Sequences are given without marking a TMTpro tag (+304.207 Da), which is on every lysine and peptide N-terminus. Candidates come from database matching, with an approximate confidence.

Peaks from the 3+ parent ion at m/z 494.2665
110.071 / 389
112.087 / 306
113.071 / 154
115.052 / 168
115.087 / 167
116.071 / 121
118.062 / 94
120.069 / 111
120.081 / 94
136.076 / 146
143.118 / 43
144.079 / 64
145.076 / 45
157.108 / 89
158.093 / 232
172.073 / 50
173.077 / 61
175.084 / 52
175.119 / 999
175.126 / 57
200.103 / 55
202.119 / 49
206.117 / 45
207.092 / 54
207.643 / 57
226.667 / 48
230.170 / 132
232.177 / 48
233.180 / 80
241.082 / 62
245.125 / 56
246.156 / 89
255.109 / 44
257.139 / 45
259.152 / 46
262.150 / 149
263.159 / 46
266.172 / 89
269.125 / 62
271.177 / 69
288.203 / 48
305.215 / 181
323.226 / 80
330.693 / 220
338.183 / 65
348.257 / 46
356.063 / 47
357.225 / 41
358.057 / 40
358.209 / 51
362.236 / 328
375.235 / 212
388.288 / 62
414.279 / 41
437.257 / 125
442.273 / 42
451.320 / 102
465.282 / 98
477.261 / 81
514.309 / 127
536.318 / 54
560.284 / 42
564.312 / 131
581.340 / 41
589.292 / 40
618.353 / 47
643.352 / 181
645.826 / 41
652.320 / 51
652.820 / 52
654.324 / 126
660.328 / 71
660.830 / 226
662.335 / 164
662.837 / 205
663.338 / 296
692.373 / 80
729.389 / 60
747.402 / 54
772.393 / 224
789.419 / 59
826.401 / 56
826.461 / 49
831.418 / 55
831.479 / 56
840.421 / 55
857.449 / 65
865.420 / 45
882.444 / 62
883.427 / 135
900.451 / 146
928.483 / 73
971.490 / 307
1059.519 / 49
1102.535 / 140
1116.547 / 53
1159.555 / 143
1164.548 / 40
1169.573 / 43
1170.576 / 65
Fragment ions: immonium R-NH3 = 112.087, y1-H2O = 157.108, y1-NH3 = 158.093, y1 = 175.119, y2-NH3 = 245.125, y2 = 262.150, y4^2+ = 266.172, intact tag = 305.215, y5^2+ = 330.693, y3-H2O = 357.225, y3-NH3 = 358.209, b1 = 362.236, y3 = 375.235, a2 = 465.282, y4-NH3 = 514.309, a3 = 536.318, y9^2+ = 560.284, b3 = 564.312, y5-NH3 = 643.352, b4 = 692.373, y6-NH3 = 772.393, y6 = 789.419, y7-NH3 = 900.451, y8-NH3 = 971.490, y9-NH3 = 1102.535
Proposed peptides:
1. GMAQEERLSR [confident]
PTMs: only the fixed ones; Formula: C54[13C]7H106N18[15N]2O20S; Monoisotopic mass: 1479.7789 Da; Error: -0.8 ppm; Bonds covered: 8 of 9; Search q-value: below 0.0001; Protein: ATP-dependent RNA helicase DDX39A (DDX39A, O00148); Residues: 319-328; Order not fixed by the main ion series: M2-A3

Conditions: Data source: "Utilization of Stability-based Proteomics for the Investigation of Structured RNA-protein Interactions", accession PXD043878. Sample from Homo sapiens. Digestion was done with trypsin. Acquisition details: instrument Orbitrap Exploris 480, fragmentation HCD.